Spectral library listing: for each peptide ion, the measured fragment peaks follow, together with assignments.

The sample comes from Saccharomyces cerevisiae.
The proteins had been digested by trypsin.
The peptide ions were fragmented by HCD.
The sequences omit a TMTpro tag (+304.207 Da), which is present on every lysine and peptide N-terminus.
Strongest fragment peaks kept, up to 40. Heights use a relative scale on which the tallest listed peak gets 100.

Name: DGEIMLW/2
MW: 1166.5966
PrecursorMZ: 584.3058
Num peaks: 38
120.081 1
146.060 4
159.091 9 immonium W
178.391 1
178.397 15
188.070 66
205.097 30 y1
217.136 7 internal IM-CO
230.170 3
245.132 1 internal IM
264.134 1
305.214 2 tag ion
318.181 13 y2
388.288 2
404.282 1
420.241 10 b1
451.320 4
477.262 4 b2
578.310 9 a3
588.294 1 b3-H2O
605.302 2
606.304 87 b3
691.393 16 a4
701.377 2 b4-H2O
718.393 1
719.388 100 b4
758.435 1
795.449 1
796.442 1
796.954 1
798.453 2
822.380 1
822.433 11 a5
832.416 1 b5-H2O
850.428 58 b5
935.516 3 a6
963.511 6 b6
1007.571 1
Reliability: 99%

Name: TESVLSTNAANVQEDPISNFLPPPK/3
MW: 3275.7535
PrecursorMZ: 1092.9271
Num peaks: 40
119.754 3
138.691 3
148.053 4
162.673 4
178.395 100
183.148 4
195.112 4 internal PP
199.239 4
200.740 5
231.052 4
249.612 4
263.054 4
272.643 4
274.691 11 y2++
298.611 4
323.217 12 y3++
350.950 5
371.743 13 y4++
388.171 5
412.217 5 internal PISN
451.320 13 y1
517.821 5
547.368 5
548.373 27 y2
551.543 5
559.286 12 internal PISNF
645.426 43 y3
721.406 13 b4
742.478 88 y4
746.406 7
834.490 22 b5
921.520 8 b6
1004.556 8 b7-H2O
1136.617 10 b8
1144.517 6
1207.649 7 b9
1278.682 13 b10
1392.729 16 b11
1491.792 7 b12
1881.524 8
Reliability: 99%